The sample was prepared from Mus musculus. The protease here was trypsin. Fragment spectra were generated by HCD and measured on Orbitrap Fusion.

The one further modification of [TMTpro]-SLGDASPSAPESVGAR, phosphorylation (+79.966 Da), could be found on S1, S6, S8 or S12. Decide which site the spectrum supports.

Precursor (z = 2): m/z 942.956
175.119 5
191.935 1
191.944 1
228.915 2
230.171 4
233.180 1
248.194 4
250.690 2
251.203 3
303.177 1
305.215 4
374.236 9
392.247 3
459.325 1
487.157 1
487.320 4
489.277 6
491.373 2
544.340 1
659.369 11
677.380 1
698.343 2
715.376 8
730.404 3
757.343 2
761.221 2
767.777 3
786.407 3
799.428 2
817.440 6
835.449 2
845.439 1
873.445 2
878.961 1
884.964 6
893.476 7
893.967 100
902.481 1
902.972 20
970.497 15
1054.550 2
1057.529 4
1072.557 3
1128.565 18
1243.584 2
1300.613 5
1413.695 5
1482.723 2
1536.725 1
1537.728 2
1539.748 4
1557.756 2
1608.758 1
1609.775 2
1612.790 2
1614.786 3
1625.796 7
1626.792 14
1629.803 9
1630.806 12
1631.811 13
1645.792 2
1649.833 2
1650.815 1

The modification is on S1: [TMTpro]-S[Phospho]LGDASPSAPESVGAR. Agreement with y12 at 1128.565, y14 at 1300.613 and y15 at 1413.695 is found for S1 but not for S6. Judged by y10 at 970.497, y12 at 1128.565 and y14 at 1300.613, the fit is to S1 and not to S8. Localization to S1 is in line with y7 at 715.376, y10 at 970.497 and y12 at 1128.565; localization to S12 is not.

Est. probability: 99%
Annotated peaks: 175.119: y1 | 303.177: y3 | 489.277: y5 | 715.376: y7 | 786.407: y8 | 873.445: y9 | 970.497: y10 | 1057.529: y11 | 1128.565: y12 | 1243.584: y13 | 1300.613: y14 | 1413.695: y15 | 757.343: b4 | 698.343: y7-NH3 | 487.320: b2-H3PO4 | 544.340: b3-H3PO4 | 659.369: b4-H3PO4 | 730.404: b5-H3PO4 | 817.440: b6-H3PO4 | 1072.557: b9-H3PO4 | 893.967: prec-H3PO4^2 | 305.215: tag ion